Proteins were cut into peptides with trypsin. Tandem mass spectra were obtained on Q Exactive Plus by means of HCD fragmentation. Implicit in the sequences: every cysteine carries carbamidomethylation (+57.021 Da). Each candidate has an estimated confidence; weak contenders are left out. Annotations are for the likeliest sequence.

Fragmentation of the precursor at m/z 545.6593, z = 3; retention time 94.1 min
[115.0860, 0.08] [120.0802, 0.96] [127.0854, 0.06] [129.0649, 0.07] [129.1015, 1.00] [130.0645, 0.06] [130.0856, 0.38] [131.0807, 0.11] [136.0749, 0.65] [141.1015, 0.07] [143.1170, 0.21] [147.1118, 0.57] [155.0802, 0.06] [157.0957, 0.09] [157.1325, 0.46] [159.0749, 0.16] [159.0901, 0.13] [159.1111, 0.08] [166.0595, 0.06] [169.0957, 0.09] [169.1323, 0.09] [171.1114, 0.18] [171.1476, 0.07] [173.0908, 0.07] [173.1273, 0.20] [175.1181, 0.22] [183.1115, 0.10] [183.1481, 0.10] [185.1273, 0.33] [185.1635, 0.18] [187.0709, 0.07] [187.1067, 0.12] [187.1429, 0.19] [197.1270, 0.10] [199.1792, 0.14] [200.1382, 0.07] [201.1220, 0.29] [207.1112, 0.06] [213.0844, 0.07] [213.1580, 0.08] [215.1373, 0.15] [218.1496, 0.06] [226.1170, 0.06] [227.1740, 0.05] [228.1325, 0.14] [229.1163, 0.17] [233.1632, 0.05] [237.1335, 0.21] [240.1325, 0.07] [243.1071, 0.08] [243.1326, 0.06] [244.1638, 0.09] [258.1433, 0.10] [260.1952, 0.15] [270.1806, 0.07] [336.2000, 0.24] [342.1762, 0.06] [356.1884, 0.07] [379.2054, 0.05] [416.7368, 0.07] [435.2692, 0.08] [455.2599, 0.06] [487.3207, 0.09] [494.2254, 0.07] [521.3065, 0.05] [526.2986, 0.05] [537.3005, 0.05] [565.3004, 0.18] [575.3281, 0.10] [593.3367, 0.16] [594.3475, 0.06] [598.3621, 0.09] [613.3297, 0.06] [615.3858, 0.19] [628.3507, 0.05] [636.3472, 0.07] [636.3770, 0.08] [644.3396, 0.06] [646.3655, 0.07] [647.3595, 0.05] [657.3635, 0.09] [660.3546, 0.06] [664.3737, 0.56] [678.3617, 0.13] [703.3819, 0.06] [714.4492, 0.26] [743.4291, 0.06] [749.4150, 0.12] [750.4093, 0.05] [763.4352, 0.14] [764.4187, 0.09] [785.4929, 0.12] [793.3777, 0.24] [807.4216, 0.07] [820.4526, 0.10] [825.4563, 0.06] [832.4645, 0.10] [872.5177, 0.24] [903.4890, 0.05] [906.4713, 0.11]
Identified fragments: y(1) at 147.11; y(2) at 260.20; y(3)++ at 187.14; y(4) at 487.32; y(4)++ at 244.16; y(6) at 714.45; y(8) at 872.52; b(2) at 237.13; b(3) at 336.20; b(4) at 435.27; b(6) at 593.34; b(7) at 664.37; b(8) at 763.44; y(1)-H2O at 129.10; y(1)-NH3 at 130.09; b(6)-H2O at 575.33; b(7)-H2O at 646.37; b(9)-H2O at 832.46; b(9)-H2O++ at 416.74; a(7) at 636.38; GAV internal at 228.13; VTG-H2O internal at 240.13; VTG internal at 258.14; VQN internal at 342.18; QNI internal at 356.19; VQNI internal at 455.26
Possible sequences:
1) VHVVTGAVSAVQNIIK (0.99)
PTMs: none
Molecular formula: C73H127N21O21
Monoisotopic mass: 1633.9515 Da
Bonds covered: 11 of 15
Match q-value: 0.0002
Measured neutral mass: 1633.956 Da